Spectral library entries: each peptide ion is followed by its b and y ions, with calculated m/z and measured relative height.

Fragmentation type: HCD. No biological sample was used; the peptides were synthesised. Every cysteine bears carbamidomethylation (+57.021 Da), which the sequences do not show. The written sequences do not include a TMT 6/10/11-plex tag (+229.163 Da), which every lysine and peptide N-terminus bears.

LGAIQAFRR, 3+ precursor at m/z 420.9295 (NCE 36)
* 175.119:52 [y1]
* 275.166:4 [y4²⁺]
* 339.196:3 [y5²⁺]
* 343.254:12 [b1]
* 395.738:2 [y6²⁺]
* 400.276:34 [b2]
* 459.767:13 [y8²⁺]
* 471.313:100 [b3]
* 478.288:3 [y3]
* 543.835:6 [b8²⁺]
* 549.326:9 [y4]
* 584.397:21 [b4]
* 677.384:7 [y5]
* 712.456:6 [b5]
* 783.493:2 [b6]
* 918.527:5 [y8]

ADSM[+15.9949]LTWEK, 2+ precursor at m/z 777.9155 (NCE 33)
* 301.207:36 [b1]
* 376.276:82 [y1]
* 416.234:100 [b2]
* 503.266:18 [b3]
* 505.318:36 [y2]
* 650.302:9 [b4]
* 691.398:45 [y3]
* 763.386:9 [b5]
* 792.445:36 [y4]
* 905.529:18 [y5]

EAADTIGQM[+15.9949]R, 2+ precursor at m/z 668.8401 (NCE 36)
* 175.119:32 [y1]
* 359.213:27 [b1]
* 430.250:16 [b2]
* 501.287:13 [b3]
* 507.234:2 [y4]
* 616.314:100 [b4]
* 620.318:1 [y5]
* 717.362:60 [b5]
* 721.366:14 [y6]
* 830.446:34 [b6]
* 887.467:27 [b7]
* 907.430:2 [y8]
* 978.467:4 [y9]
* 1015.526:22 [b8]
* 1162.561:3 [b9]

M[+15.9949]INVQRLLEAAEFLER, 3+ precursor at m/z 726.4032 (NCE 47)
* 175.119:100 [y1]
* 304.162:10 [y2]
* 377.206:8 [b1]
* 417.246:7 [y3]
* 490.290:3 [b2]
* 564.314:28 [y4]
* 604.333:6 [b3]
* 607.368:2 [b8²⁺]
* 671.889:3 [b9²⁺]
* 673.875:2 [y11²⁺]
* 693.357:6 [y5]
* 703.401:4 [b4]
* 707.408:3 [b10²⁺]
* 764.394:8 [y6]
* 787.438:1 [y13²⁺]
* 807.448:3 [b12²⁺]
* 835.431:23 [y7]
* 844.460:3 [y14²⁺]
* 901.002:3 [y15²⁺]
* 964.473:16 [y8]
* 1077.557:14 [y9]
* 1190.642:12 [y10]

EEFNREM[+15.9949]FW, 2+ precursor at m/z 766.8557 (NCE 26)
* 205.097:30 [y1]
* 352.166:57 [y2]
* 359.213:54 [b1]
* 453.238:31 [b5²⁺]
* 488.255:71 [b2]
* 499.201:11 [y3]
* 517.759:48 [b6²⁺]
* 591.277:51 [b7²⁺]
* 635.324:37 [b3]
* 664.811:100 [b8²⁺]
* 749.367:45 [b4]
* 898.388:11 [y6]
* 905.468:8 [b5]
* 1045.456:39 [y7]
* 1174.499:33 [y8]

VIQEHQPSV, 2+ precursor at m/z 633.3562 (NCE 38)
* 118.086:1 [y1]
* 205.118:27 [y2]
* 302.171:61 [y3]
* 329.239:21 [b1]
* 418.745:69 [b5²⁺]
* 430.230:2 [y4]
* 442.323:21 [b2]
* 482.774:62 [b6²⁺]
* 531.301:2 [b7²⁺]
* 570.381:36 [b3]
* 574.817:2 [b8²⁺]
* 699.424:100 [b4]
* 836.483:42 [b5]
* 964.541:21 [b6]

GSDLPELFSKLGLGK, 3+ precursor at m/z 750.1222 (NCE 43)
* 287.192:7 [b1]
* 374.224:6 [b2]
* 376.276:30 [y1]
* 433.297:21 [y2]
* 489.251:100 [b3]
* 537.376:3 [y6²⁺]
* 546.381:7 [y3]
* 580.892:5 [y7²⁺]
* 602.335:25 [b4]
* 603.403:24 [y4]
* 654.426:4 [y8²⁺]
* 699.387:2 [b5]
* 710.968:4 [y9²⁺]
* 716.487:13 [y5]
* 766.940:7 [b10²⁺]
* 823.482:3 [b11²⁺]
* 824.016:10 [y11²⁺]
* 828.430:13 [b6]
* 851.993:3 [b12²⁺]
* 880.558:4 [y12²⁺]
* 908.535:1 [b13²⁺]
* 938.071:1 [y13²⁺]
* 941.514:6 [b7]
* 1073.745:1 [y6]
* 1088.583:2 [b8]
* 1160.777:2 [y7]
* 1175.615:1 [b9]
* 1307.845:1 [y8]

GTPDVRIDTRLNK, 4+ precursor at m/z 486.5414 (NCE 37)
* 287.192:2 [b1]
* 376.276:4 [y1]
* 388.239:7 [b2]
* 428.248:2 [b6²⁺]
* 430.779:69 [y5²⁺]
* 448.616:100 [y9³⁺]
* 485.292:9 [b3]
* 488.293:3 [y6²⁺]
* 490.319:5 [y2]
* 542.303:12 [b8²⁺]
* 544.835:6 [y7²⁺]
* 600.319:61 [b4]
* 603.403:3 [y3]

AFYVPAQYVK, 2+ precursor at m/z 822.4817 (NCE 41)
* 301.207:67 [b1]
* 376.276:42 [y1]
* 448.276:100 [b2]
* 475.344:21 [y2]
* 611.339:93 [b3]
* 638.407:18 [y3]
* 710.407:34 [b4]
* 766.466:8 [y4]
* 807.460:1 [b5]
* 837.503:6 [y5]
* 878.497:4 [b6]
* 934.556:28 [y6]
* 1006.556:3 [b7]
* 1033.624:3 [y7]

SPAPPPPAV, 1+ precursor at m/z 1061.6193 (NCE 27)
* 286.176:1 [y3]
* 317.202:4 [b1]
* 383.229:13 [y4]
* 480.282:12 [y5]
* 485.292:23 [b3]
* 577.334:100 [y6]
* 582.345:13 [b4]
* 679.398:4 [b5]
* 745.424:8 [y8]
* 776.450:1 [b6]
* 944.540:4 [b8]

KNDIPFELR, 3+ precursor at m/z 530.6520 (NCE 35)
* 175.119:16 [y1]
* 288.203:43 [y2]
* 294.218:3 [b1²⁺]
* 331.187:2 [y5²⁺]
* 351.239:3 [b2²⁺]
* 408.753:100 [b3²⁺]
* 465.295:25 [b4²⁺]
* 513.821:6 [b5²⁺]
* 564.314:2 [y4]
* 587.355:14 [b6²⁺]
* 651.877:40 [b7²⁺]
* 661.367:16 [y5]
* 708.419:5 [b8²⁺]
* 774.451:14 [y6]
* 816.498:3 [b3]
* 929.582:2 [b4]
* 1003.521:1 [y8]